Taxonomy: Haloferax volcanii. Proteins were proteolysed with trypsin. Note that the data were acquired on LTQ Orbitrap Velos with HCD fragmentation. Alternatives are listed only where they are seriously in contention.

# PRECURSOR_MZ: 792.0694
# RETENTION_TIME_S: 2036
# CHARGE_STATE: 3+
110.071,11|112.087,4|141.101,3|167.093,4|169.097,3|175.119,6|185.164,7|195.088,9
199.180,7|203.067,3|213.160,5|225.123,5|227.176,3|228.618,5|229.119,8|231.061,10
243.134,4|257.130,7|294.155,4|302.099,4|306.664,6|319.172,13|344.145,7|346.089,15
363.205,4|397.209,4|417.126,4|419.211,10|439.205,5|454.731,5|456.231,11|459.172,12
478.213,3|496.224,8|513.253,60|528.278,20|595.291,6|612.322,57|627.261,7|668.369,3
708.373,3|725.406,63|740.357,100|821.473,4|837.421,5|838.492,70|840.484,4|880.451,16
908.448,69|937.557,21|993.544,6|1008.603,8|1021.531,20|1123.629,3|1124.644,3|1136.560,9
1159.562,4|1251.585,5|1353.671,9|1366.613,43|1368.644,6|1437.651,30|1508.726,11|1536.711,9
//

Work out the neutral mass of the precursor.
2373.186 Da [(m/z − 1.00728) × 3].

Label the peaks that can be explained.
175.119 y1 +R, 319.172 y3 +GS, 456.231 y4 +H, 228.618 y4++, 513.253 y5 +G, 257.130 y5++, 612.322 y6 +V, 306.664 y6++, 725.406 y7 +L, 363.205 y7++, 838.492 y8 +L, 937.557 y9 +V, 1008.603 y10 +A, 1123.629 y11 +D, 1353.671 y13 +DD, 243.134 b2 +[Acetyl]-SL, 528.278 b4 +ER, 740.357 b6 +PD, 419.211 b7++ +P, 908.448 b8 +A, 454.731 b8++, 1021.531 b9 +L, 1136.560 b10 +D, 1251.585 b11 +D, 1366.613 b12 +D, 1437.651 b13 +A, 1536.711 b14 +V, 439.205 y4-NH3, 496.224 y5-NH3, 595.291 y6-NH3, 708.373 y7-NH3, 225.123 b2-H2O, 880.451 a8, 1508.726 a14, 141.101 PA-CO internal, 167.093 GH-CO internal, 169.097 PA internal, 185.164 VL-CO internal, 195.088 GH internal, 199.180 LL-CO internal, 203.067 DD-CO internal, 213.160 VL internal, 227.176 LL internal, 229.119 LD internal, 231.061 DD internal, 294.155 VGH internal, 302.099 DDA internal, 344.145 LDD internal, 346.089 DDD internal, 397.209 DPAL internal, 417.126 DDDA internal, 459.172 LDDD internal, 627.261 PALDDD internal, 110.071 H immonium, 112.087 R-NH3 immonium

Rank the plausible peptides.
[Acetyl]-SLERPDPALDDDAVLLVGHGSR
Match probability: 99%
Other contenders: n/a

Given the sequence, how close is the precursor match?
The expected m/z is 792.0714, making the error -2.6 ppm.

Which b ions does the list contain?
b2, b4, b6, b7, b8, b9, b10, b11, b12, b13 and b14.

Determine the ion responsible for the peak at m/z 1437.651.
For m/z 1437.651, the assignment is b13: the first 13 residues (SLERPDPALDDDA), charge 1+.